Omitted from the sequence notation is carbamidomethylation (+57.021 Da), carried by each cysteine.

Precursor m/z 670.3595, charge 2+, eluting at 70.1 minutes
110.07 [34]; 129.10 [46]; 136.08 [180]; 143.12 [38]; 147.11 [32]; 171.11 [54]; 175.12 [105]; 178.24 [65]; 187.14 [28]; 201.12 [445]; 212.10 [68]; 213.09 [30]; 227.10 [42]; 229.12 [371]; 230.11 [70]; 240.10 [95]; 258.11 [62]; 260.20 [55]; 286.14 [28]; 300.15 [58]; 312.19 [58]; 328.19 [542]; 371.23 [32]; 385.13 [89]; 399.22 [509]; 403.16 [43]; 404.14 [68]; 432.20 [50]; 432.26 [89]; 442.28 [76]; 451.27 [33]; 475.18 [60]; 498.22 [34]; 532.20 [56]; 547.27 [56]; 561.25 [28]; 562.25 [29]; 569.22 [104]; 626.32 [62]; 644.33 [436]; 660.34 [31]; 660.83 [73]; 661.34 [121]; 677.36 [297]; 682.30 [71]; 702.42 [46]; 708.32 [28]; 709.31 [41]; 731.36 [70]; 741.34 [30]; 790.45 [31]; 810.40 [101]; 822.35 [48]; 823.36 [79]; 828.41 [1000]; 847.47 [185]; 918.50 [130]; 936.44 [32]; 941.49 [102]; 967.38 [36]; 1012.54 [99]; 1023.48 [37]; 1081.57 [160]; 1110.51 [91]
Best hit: DIVAIPSPN(+0.98)GDIK
Probability: 95%
PTMs: deamidation on N9
Chemical formula: C59H98N14O21
Calculated monoisotopic mass: 1338.7031 Da
Intensity explained: 58%
Assignments: y1-H2O 129.10, VA-CO internal 143.12, y1 147.11, VA internal 171.11, a2 201.12, PN(+0.98) internal 213.09, b2 229.12, y2 260.20, GDI internal 286.14, b3 328.19, a4 371.23, b4 399.22, PN(+0.98)GDI internal 498.22, y5 547.27, PSPN(+0.98)GD internal 569.22, y6-H2O 626.32, y6 644.33, y7 731.36, y8-H2O 810.40, y8 828.41, y9 941.49, y10 1012.54

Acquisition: The sample analysed here came from Moorella thermoacetica ATCC 39073. Conditions of this sample: strain: ATCC 39073. Enzymatic digestion was performed using trypsin. Setup: Orbitrap Fusion Lumos, HCD.